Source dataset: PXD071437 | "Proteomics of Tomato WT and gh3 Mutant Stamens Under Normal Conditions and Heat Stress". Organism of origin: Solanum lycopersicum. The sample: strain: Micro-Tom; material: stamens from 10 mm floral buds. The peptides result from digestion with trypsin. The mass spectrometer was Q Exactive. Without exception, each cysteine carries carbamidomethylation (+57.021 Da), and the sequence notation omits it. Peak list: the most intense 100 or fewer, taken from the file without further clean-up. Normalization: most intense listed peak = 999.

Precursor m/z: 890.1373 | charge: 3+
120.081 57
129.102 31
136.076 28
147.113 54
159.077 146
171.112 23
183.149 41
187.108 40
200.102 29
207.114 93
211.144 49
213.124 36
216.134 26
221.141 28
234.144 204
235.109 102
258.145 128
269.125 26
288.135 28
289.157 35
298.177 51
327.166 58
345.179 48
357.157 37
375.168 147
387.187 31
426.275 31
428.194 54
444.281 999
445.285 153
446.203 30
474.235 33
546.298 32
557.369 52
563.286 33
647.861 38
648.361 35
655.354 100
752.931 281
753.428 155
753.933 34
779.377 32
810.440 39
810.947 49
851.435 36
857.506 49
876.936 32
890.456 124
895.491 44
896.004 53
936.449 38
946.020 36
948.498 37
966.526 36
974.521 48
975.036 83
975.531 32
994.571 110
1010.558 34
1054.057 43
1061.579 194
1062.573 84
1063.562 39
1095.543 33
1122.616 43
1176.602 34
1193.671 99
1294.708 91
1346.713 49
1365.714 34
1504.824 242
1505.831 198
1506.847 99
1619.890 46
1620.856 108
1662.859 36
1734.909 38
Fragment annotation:
147.113,y1 +K
234.144,y2 +S
444.281,y4 +PL
557.369,y5 +I
857.506,y8 +SNV
994.571,y9 +H
1122.616,y10 +Q
1193.671,y11 +A
1294.708,y12 +T
647.861,y12^2
1504.824,y14 +PL
752.931,y14^2
1619.890,y15 +D
810.440,y15^2
895.491,y17^2 +GI
946.020,y18^2 +T
974.521,y19^2 +G
159.077,b2 +TG
258.145,b3 +V
345.179,b4 +S
563.286,b6 +FA
936.449,b11
129.102,y1-H2O
216.134,y2-H2O
426.275,y4-H2O
327.166,b4-H2O
474.235,b5-H2O
171.112,internal-GI
183.149,internal-PL-CO
187.108,internal-VS
200.102,internal-AQ
207.114,internal-SF-CO
211.144,internal-PL
235.109,internal-SF
298.177,internal-PLS
387.187,internal-TGID
120.081,imm F
445.285,y4 M+1
648.361,y12^2 M+1
753.428,y14^2 M+1
753.933,y14^2 M+2
810.947,y15^2 M+1
1505.831,y14 M+1
Peptide matches:
1) TGVSFASAGTGIDPLTAQHSNVIPLSK (0.99)
Monoisotopic mass: 2667.3868 Da
Precursor error: +1.2 ppm
Share of listed intensity explained: 69%
Protein match: GDSL esterase/lipase (A0A3Q7J6Z2)
Location: 404-430
Residues the ladder does not order: T1-G2, F5-A6, S7-A8, P14-L15, S20-V22, P24-L25